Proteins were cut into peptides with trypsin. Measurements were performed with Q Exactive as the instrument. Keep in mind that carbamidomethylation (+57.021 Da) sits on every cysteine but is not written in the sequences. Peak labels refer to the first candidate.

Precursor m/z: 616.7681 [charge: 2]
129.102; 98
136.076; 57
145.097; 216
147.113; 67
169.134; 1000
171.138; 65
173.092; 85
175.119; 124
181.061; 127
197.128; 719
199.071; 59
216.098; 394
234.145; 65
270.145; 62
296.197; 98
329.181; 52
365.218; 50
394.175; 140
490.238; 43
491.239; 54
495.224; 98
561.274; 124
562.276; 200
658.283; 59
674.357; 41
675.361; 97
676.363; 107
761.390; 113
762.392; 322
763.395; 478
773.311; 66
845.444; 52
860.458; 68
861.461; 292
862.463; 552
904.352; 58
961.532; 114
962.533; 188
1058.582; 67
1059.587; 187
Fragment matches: 147.113 -> y1 +K; 234.145 -> y2 +S; 394.175 -> y3 +C; 495.224 -> y4 +T; 658.283 -> y5 +Y; 773.311 -> y6 +D; 904.352 -> y7 +M; 216.098 -> b2 +SQ; 329.181 -> b3 +L; 129.102 -> y1-H2O; 199.071 -> b2-NH3; 136.076 -> imm(Y)
Assignment: SQLMDYTCSK
Chance of being right: 99%
Formula: C50H81N13O19S2 | Precursor mass error: +0.3 ppm | Share of listed intensity explained: 18% | Order not fixed by the main ion series: S1-Q2